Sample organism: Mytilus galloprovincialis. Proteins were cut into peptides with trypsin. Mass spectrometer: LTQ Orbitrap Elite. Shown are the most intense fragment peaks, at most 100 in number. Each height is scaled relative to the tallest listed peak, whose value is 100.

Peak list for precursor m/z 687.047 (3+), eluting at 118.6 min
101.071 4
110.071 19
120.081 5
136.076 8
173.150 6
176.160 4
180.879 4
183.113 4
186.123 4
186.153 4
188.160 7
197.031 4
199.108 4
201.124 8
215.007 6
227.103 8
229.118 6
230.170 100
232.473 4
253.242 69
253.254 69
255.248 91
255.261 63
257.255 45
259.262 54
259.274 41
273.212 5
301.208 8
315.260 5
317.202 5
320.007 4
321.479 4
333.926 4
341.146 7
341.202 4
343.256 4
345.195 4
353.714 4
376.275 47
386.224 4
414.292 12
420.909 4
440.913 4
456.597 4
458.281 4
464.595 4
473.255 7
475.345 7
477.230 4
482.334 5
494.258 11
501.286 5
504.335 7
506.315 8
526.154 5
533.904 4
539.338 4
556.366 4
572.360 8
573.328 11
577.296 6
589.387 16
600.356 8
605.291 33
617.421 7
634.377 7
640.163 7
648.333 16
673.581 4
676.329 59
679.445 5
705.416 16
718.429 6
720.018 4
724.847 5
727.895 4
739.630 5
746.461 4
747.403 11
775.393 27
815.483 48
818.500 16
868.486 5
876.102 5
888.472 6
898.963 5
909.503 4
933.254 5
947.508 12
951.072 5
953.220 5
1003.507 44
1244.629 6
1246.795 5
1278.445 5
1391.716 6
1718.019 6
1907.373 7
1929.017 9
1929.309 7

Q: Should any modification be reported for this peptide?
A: Affirmative: a TMT 6/10/11-plex tag on the N-terminus, carbamidomethylation on C2 and a TMT 6/10/11-plex tag on K14.

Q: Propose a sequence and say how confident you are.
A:
* (tmt)-SC(cam)QAVLDLQPENVK(tmt): 0.99

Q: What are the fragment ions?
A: 230.170 = cleaved tag, 676.329 = b4, 815.483 = y5, 376.275 = y1, 1003.507 = b7, 605.291 = b3, 775.393 = b5, 589.387 = y3, 648.333 = a4, 747.403 = a5, 572.360 = y3-NH3, 475.345 = y2, 341.146 = int. PEN, 718.429 = y4, 577.296 = a3, 888.472 = b6, 317.202 = b1, 101.071 = imm. Q, 477.230 = b2